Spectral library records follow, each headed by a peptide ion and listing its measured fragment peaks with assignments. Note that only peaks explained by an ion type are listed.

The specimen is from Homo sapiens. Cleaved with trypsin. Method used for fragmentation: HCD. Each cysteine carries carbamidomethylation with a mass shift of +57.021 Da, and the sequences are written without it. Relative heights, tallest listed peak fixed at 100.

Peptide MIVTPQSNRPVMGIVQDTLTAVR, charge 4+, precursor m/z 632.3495
173.13|5 <internal VT-CO>;
175.12|19 <y1+>;
201.13|6 <internal VT>;
217.14|100 <a2+>;
226.12|4 <internal PQ>;
228.14|13 <internal VQ>;
244.09|7 <internal QD>;
245.13|69 <b2+>;
257.16|4 <y2-NH3+>;
274.19|5 <y2+>;
327.13|4 <internal QDT-H2O>;
343.16|4 <internal VQD>;
344.20|19 <b3+>;
345.14|4 <internal QDT>;
345.23|28 <y3+>;
443.25|17 <y8-H2O++>;
445.25|20 <b4+>;
446.28|72 <y4+>;
492.78|3 <y9-H2O++>;
559.36|35 <y5+>;
660.41|58 <y6+>;
697.36|5 <b13-H2O++>;
706.37|21 <b13++>;
757.42|5 <y7-H2O+>;
762.90|13 <b14++>;
775.44|80 <y7+>;
885.48|17 <y8-H2O+>;
903.50|58 <y8+>;
1002.56|15 <y9+>;
1041.57|6 <y19++>;
1042.07|14 <y19++ isotope>
Reliability: 98%